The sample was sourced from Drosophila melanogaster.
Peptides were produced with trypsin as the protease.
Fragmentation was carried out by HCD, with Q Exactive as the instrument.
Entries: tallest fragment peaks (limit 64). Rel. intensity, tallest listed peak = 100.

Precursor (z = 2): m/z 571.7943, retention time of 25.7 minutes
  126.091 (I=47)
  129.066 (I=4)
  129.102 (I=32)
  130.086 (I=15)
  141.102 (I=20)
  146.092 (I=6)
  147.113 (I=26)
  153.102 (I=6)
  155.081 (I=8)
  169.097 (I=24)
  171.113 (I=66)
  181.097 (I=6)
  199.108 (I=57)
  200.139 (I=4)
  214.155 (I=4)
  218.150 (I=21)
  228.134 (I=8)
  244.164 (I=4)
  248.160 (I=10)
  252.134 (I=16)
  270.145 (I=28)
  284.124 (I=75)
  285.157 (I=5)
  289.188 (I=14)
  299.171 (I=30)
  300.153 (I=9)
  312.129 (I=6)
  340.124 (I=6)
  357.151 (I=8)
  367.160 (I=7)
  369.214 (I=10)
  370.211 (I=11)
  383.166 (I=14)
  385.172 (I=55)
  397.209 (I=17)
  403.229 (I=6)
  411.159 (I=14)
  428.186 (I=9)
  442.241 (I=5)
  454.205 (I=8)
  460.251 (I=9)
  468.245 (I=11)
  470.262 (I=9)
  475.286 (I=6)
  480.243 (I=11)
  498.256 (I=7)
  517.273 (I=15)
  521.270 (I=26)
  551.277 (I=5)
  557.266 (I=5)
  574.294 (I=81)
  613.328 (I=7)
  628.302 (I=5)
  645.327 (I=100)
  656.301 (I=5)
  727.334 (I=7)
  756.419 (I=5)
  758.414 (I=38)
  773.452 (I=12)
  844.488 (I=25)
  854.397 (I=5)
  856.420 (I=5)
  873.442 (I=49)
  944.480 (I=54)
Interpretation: TPADLAGGGNAAK
Reliability: confident, 99%
Monoisotopic mass: 1141.5728 Da
Error: +1.1 ppm
Explained intensity: 79%
Bond coverage: 12 of 12
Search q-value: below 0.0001
Protein match: AP-3 complex subunit delta (g, P54362)
Protein positions: 865-877
Order not fixed by the main ion series: none
Peak labels:
  126.091 (I=47) "?"
  129.066 (I=4) "int AG"
  129.102 (I=32) "y1-H2O"
  130.086 (I=15) "y1-NH3"
  141.102 (I=20) "int PA-CO"
  146.092 (I=6) "?"
  147.113 (I=26) "y1"
  153.102 (I=6) "?"
  155.081 (I=8) "?"
  169.097 (I=24) "int PA"
  171.113 (I=66) "a2"
  181.097 (I=6) "b2-H2O"
  199.108 (I=57) "b2"
  200.139 (I=4) "y2-H2O"
  214.155 (I=4) "?"
  218.150 (I=21) "y2"
  228.134 (I=8) "?"
  244.164 (I=4) "?"
  248.160 (I=10) "?"
  252.134 (I=16) "b3-H2O"
  270.145 (I=28) "b3"
  284.124 (I=75) "int PAD"
  285.157 (I=5) "?"
  289.188 (I=14) "y3"
  299.171 (I=30) "int LAGG"
  300.153 (I=9) "int ADL"
  312.129 (I=6) "?"
  340.124 (I=6) "?"
  357.151 (I=8) "?"
  367.160 (I=7) "b4-H2O"
  369.214 (I=10) "?"
  370.211 (I=11) "?"
  383.166 (I=14) "?"
  385.172 (I=55) "b4"
  397.209 (I=17) "int PADL"
  403.229 (I=6) "y4"
  411.159 (I=14) "?"
  428.186 (I=9) "?"
  442.241 (I=5) "?"
  454.205 (I=8) "?"
  460.251 (I=9) "y5"
  468.245 (I=11) "int PADLA"
  470.262 (I=9) "a5"
  475.286 (I=6) "?"
  480.243 (I=11) "b5-H2O"
  498.256 (I=7) "b5"
  517.273 (I=15) "y6"
  521.270 (I=26) "y12 2+"
  551.277 (I=5) "b6-H2O"
  557.266 (I=5) "y7-NH3"
  574.294 (I=81) "y7"
  613.328 (I=7) "?"
  628.302 (I=5) "y8-NH3"
  645.327 (I=100) "y8"
  656.301 (I=5) "?"
  727.334 (I=7) "?"
  756.419 (I=5) "?"
  758.414 (I=38) "y9"
  773.452 (I=12) "?"
  844.488 (I=25) "?"
  854.397 (I=5) "b10"
  856.420 (I=5) "y10-NH3"
  873.442 (I=49) "y10"
  944.480 (I=54) "y11"